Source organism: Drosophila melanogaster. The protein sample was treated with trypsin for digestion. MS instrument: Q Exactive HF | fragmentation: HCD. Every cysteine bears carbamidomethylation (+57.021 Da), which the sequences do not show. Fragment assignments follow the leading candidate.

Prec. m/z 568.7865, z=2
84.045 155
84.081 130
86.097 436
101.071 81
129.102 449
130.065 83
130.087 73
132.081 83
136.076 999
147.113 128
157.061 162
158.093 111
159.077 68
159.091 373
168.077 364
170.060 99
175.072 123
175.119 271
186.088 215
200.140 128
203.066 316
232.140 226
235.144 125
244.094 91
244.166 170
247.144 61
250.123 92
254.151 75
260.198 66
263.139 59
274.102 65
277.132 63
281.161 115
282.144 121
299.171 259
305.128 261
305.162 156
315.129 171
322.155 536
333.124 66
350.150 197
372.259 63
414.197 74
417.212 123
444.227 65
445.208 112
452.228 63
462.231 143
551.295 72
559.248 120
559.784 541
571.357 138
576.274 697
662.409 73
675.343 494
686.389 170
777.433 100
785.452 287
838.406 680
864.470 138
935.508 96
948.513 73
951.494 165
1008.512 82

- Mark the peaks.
  y(1) +R 175.119
y(2) +G 232.140
y(5) +NTE 576.274
y(7) +YV 838.406
y(8) +I 951.494
y(9) +G 1008.512
b(2) +QG 186.088
b(3) +I 299.171
b(4) +Y 462.231
b(6) +VN 675.343
y(5)-NH3 559.248
b(2)-H2O 168.077
b(3)-H2O 281.161
b(3)-NH3 282.144
b(4)-H2O 444.227
b(4)-NH3 445.208
a(1) 101.071
a(2) 158.093
parent-H2O^2 559.784
int YV-CO 235.144
int YV 263.139
imm E-H2O 84.045
imm L/I 86.097
imm Y 136.076

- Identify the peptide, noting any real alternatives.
  QGIYVNTEGR (confidence 99%)

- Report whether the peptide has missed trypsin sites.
  The peptide contains none.

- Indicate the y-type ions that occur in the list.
  y1, y2, y5, y7, y8 and y9.

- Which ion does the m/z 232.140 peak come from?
  m/z 232.140, ion y(2), the last 2 residues (GR), charge 1+.